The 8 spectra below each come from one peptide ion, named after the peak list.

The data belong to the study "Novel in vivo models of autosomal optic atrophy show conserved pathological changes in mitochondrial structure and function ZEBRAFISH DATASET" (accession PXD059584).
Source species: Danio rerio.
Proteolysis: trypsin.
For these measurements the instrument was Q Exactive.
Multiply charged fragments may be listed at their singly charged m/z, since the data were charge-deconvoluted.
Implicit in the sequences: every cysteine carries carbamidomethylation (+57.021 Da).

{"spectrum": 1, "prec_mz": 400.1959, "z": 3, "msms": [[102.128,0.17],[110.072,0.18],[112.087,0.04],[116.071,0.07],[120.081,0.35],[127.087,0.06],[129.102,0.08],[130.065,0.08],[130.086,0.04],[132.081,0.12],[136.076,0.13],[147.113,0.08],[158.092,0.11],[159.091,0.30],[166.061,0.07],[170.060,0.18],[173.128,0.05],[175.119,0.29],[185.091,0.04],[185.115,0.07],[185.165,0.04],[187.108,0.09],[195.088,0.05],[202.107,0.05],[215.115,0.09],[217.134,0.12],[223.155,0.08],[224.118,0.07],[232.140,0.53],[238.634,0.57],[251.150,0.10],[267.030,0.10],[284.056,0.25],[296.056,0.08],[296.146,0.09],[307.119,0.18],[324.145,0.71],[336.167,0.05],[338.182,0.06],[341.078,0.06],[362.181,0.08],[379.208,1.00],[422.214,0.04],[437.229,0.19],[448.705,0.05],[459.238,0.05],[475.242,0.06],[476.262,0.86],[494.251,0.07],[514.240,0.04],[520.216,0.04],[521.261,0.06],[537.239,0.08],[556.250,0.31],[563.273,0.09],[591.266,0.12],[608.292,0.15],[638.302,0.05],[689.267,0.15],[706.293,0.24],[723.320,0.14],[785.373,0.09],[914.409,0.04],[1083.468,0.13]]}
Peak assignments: immonium H at 110.072, immonium R-NH3 at 112.087, immonium F at 120.081, y1-NH3 at 158.092, immonium W at 159.091, y1 at 175.119, y2-NH3 at 215.115, internal-HI-CO at 223.155, y2 at 232.140, y4++ at 238.634, internal-HI at 251.150, y5++ at 296.146, b2 at 324.145, y3-NH3 at 362.181, y3 at 379.208, internal-HIGN at 422.214, b3 at 437.229, y4-NH3 at 459.238, y4 at 476.262, b4 at 494.251, b5-NH3 at 591.266, b5 at 608.292, b6-NH3 at 706.293, b6 at 723.320
ID: WHIGNDPFGR
Chance of being right: 0.99

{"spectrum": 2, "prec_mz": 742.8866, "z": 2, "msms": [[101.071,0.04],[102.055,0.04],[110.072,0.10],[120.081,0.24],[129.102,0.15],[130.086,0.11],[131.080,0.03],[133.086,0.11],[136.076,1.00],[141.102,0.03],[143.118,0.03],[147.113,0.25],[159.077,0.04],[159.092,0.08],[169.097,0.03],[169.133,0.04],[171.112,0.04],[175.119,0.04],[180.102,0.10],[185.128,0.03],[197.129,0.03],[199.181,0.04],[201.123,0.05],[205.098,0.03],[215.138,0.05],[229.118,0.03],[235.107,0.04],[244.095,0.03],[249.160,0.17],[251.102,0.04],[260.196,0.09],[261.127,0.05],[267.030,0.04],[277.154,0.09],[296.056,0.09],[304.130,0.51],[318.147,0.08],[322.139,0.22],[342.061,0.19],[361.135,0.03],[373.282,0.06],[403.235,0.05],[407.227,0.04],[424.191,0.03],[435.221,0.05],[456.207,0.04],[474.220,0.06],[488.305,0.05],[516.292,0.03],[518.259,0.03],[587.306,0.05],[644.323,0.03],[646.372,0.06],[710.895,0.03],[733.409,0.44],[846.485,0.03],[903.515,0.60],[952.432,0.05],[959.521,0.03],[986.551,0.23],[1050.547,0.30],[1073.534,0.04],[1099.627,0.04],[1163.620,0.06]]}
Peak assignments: y1-H2O at 129.102, y1-NH3 at 130.086, a2 at 131.080, immonium Y at 136.076, internal-GI-CO at 143.118, y1 at 147.113, b2 at 159.077, internal-GI at 171.112, internal-IS at 201.123, internal-DL at 229.118, internal-YL-CO at 249.160, internal-SY at 251.102, y2 at 260.196, internal-LM[+15.9949] at 261.127, internal-YL at 277.154, b3-H2O at 304.130, internal-LM[+15.9949]G at 318.147, b3 at 322.139, internal-SSAD at 361.135, y3 at 373.282, a4 at 407.227, internal-YLM[+15.9949] at 424.191, b4 at 435.221, y4 at 488.305, b5-CH4SO at 518.259, y6 at 646.372, y7 at 733.409, y8 at 846.485, y9 at 903.515, y10-CH4SO at 986.551, y10 at 1050.547, y11-CH4SO at 1099.627, y11 at 1163.620
ID: ASYLM[+15.9949]GISSADLIK
Chance of being right: 0.99

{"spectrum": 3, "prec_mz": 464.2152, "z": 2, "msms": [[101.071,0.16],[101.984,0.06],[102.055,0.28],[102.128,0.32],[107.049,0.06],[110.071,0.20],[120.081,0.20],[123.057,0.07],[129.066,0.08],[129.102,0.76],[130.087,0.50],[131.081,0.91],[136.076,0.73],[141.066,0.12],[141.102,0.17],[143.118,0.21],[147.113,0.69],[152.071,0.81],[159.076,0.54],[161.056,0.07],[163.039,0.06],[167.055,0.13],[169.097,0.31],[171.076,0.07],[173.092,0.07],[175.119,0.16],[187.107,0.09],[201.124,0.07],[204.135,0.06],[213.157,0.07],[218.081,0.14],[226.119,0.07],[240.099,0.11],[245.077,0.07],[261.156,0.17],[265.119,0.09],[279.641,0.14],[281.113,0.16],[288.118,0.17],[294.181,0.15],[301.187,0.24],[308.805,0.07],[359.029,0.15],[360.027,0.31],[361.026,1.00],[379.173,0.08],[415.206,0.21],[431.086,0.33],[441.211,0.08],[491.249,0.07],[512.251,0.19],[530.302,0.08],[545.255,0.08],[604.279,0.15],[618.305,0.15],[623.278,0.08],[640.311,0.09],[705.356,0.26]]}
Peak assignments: immonium Q at 101.071, immonium E at 102.055, immonium F at 120.081, y1-H2O at 129.102, y1-NH3 at 130.087, a2 at 131.081, b2-H2O at 141.066, y1 at 147.113, b2 at 159.076, b3 at 288.118, y2 at 294.181, y3 at 441.211, y4 at 512.251, y5-NH3 at 623.278, y5 at 640.311, y6-CH4SO at 705.356
ID: SAEQAM[+15.9949]FK
Chance of being right: 0.99

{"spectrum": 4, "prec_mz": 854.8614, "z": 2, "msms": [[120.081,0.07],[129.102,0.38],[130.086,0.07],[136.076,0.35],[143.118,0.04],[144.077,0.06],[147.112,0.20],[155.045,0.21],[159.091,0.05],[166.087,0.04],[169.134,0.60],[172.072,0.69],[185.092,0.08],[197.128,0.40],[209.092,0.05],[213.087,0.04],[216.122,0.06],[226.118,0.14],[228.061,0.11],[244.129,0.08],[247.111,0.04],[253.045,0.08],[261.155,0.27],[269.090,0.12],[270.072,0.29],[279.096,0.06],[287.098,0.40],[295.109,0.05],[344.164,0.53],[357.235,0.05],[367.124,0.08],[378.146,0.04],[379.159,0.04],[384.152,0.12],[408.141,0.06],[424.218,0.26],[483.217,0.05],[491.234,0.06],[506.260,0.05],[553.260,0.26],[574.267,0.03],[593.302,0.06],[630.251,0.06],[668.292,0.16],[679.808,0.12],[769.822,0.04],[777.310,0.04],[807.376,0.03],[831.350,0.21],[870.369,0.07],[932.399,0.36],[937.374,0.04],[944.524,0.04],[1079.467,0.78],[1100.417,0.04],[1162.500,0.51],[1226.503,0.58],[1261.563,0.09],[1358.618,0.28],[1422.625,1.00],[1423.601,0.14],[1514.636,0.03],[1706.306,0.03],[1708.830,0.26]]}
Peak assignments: immonium F at 120.081, y1-H2O at 129.102, y1-NH3 at 130.086, immonium Y at 136.076, a2 at 144.077, y1 at 147.112, b2-NH3 at 155.045, internal-PV-CO at 169.134, b2 at 172.072, internal-DP-CO at 185.092, internal-PV at 197.128, internal-DP at 213.087, y2-NH3 at 244.129, internal-VM[+15.9949] at 247.111, y2 at 261.155, b3-H2O at 269.090, b3-NH3 at 270.072, internal-YD at 279.096, b3 at 287.098, internal-M[+15.9949]F at 295.109, internal-PVM[+15.9949] at 344.164, b4-NH3 at 367.124, b4 at 384.152, internal-YDE at 408.141, y3 at 424.218, b5 at 483.217, internal-PVM[+15.9949]F at 491.234, y4 at 553.260, b6 at 630.251, y5 at 668.292, y6 at 831.350, y7 at 932.399, y8 at 1079.467, y9-CH4SO at 1162.500, y9 at 1226.503, y10-CH4SO at 1261.563, y11-CH4SO at 1358.618, y11 at 1422.625
ID: NGDPVM[+15.9949]FTYDEYNK
Chance of being right: 0.99

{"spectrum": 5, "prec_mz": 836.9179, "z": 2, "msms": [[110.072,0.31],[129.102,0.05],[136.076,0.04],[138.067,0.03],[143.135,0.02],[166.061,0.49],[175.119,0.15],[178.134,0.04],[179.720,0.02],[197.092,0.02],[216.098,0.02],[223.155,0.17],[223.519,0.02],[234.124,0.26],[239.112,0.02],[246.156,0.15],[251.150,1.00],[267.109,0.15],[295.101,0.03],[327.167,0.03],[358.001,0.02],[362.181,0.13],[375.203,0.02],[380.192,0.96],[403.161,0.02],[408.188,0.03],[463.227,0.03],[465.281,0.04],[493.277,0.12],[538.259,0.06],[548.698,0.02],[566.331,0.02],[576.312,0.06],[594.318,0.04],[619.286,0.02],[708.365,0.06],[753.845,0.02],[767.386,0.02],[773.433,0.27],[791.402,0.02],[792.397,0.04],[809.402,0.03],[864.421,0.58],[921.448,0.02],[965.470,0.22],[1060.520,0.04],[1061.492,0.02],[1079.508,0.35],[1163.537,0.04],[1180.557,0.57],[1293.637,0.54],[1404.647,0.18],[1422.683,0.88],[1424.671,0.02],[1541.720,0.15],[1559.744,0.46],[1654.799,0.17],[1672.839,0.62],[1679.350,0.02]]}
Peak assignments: immonium H at 110.072, immonium Y at 136.076, y1 at 175.119, internal-TN at 216.098, a2 at 223.155, internal-HE-CO at 239.112, y2 at 246.156, b2 at 251.150, internal-HE at 267.109, internal-PTQ at 327.167, b3-H2O at 362.181, b3 at 380.192, a4 at 465.281, b4 at 493.277, y4 at 538.259, a5 at 566.331, b5-H2O at 576.312, b5 at 594.318, b6 at 708.365, b7-H2O at 791.402, y7 at 864.421, y8 at 965.470, y9-H2O at 1061.492, y9 at 1079.508, y10-NH3 at 1163.537, y10 at 1180.557, y11 at 1293.637, y12 at 1422.683, y13-H2O at 1541.720, y13 at 1559.744
ID: IHELTNTPTQYEAR
Chance of being right: 0.99

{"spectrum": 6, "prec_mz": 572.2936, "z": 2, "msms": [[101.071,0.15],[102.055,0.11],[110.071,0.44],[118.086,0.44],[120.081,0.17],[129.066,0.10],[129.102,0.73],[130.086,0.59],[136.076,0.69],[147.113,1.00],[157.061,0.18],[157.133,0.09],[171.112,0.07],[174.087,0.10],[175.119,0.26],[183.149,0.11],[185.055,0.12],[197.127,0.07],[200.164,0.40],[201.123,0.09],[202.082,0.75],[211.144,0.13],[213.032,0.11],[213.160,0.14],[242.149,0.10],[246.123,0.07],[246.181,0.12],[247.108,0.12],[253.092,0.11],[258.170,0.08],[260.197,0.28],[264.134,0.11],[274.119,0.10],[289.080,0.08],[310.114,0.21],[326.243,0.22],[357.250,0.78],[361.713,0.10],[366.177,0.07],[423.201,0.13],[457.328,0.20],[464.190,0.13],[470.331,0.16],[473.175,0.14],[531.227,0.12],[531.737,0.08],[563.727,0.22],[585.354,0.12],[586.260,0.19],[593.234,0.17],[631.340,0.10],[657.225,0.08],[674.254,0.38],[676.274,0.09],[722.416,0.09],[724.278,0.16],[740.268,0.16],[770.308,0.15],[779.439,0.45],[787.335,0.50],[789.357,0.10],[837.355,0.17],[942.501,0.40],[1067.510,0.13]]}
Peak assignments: immonium H at 110.071, y1-H2O at 129.102, y1-NH3 at 130.086, immonium Y at 136.076, y1 at 147.113, a2 at 174.087, internal-IP-CO at 183.149, b2-NH3 at 185.055, b2 at 202.082, internal-IP at 211.144, internal-HD at 253.092, y2 at 260.197, internal-GHD at 310.114, y3 at 357.250, y6++ at 361.713, internal-HDI at 366.177, internal-GHDI at 423.201, y4 at 470.331, internal-YGHD at 473.175, y5 at 585.354, b6-NH3 at 657.225, b6 at 674.254, y6 at 722.416, b7-NH3 at 770.308, y7 at 779.439, b7 at 787.335, y8 at 942.501
ID: SNYGHDIPLK
Chance of being right: 0.99

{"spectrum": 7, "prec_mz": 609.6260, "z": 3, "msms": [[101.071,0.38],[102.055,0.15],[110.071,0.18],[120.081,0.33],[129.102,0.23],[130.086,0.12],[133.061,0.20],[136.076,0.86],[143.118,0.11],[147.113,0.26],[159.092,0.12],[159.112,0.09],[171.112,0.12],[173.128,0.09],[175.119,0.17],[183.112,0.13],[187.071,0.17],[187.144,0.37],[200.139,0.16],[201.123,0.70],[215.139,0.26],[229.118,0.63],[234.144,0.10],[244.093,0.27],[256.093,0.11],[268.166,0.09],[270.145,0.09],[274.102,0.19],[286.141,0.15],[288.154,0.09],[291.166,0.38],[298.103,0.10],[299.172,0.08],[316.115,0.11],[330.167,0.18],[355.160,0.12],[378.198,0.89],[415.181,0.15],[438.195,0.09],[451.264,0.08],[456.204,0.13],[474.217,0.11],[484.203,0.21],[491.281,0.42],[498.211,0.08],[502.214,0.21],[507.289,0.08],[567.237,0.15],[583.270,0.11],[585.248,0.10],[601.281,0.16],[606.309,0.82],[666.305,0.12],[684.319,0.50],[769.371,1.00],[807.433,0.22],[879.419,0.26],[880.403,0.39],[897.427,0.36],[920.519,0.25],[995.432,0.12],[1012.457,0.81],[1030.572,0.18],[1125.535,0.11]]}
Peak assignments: immonium Q at 101.071, immonium E at 102.055, y1-H2O at 129.102, y1-NH3 at 130.086, immonium Y at 136.076, y1 at 147.113, internal-EG at 187.071, internal-TL-CO at 187.144, a2 at 201.123, internal-TL at 215.139, b2 at 229.118, y2 at 234.144, internal-DQ at 244.093, internal-GES-H2O at 256.093, internal-SVT-H2O at 270.145, internal-GES at 274.102, b3 at 286.141, internal-SVT at 288.154, y3 at 291.166, internal-EGE-H2O at 298.103, internal-EGE at 316.115, internal-TLD at 330.167, y4 at 378.198, b4 at 415.181, a5 at 474.217, b5-H2O at 484.203, y5 at 491.281, b5 at 502.214, b6-H2O at 583.270, b6 at 601.281, y6 at 606.309, b7-H2O at 684.319, y7 at 769.371, y8-H2O at 879.419, y8-NH3 at 880.403, y8 at 897.427, y9-NH3 at 995.432, y9 at 1012.457, y10 at 1125.535
ID: VEGESVTLDQYDISGSK
Chance of being right: 0.99

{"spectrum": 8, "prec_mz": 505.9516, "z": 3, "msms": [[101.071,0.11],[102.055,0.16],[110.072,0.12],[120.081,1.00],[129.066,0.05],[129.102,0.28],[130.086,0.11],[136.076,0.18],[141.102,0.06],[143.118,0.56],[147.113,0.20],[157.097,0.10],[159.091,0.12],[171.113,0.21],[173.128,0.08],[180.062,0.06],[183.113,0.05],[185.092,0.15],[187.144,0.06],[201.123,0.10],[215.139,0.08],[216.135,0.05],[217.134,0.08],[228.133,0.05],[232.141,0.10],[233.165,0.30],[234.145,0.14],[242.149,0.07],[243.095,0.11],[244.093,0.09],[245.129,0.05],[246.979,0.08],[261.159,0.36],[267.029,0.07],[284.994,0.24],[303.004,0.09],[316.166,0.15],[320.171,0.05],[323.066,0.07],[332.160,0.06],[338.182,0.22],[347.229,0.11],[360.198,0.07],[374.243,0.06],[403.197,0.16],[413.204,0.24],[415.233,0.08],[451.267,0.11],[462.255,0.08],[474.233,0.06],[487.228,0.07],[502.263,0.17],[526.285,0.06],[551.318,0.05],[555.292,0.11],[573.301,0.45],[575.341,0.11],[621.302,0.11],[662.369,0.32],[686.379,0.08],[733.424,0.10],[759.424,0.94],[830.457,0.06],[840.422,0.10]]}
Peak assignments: immonium F at 120.081, y1-H2O at 129.102, y1-NH3 at 130.086, internal-AV-CO at 143.118, y1 at 147.113, a2 at 157.097, internal-AV at 171.113, internal-SL-CO at 173.128, internal-SL-H2O at 183.113, b2 at 185.092, internal-SL at 201.123, y2-H2O at 216.135, internal-PF-CO at 217.134, y2 at 234.145, internal-AVA at 242.149, internal-PF at 245.129, internal-PFA at 316.166, b3 at 332.160, y3 at 347.229, b4 at 403.197, internal-PSLD at 413.204, internal-PFAV at 415.233, y4 at 462.255, b5 at 502.263, internal-PSLDL at 526.285, b6-H2O at 555.292, b6 at 573.301, y5 at 575.341, y6 at 662.369, b7 at 686.379, y7 at 759.424, y8 at 830.457
ID: SPFAVAIAPSLDLSK
Chance of being right: 0.99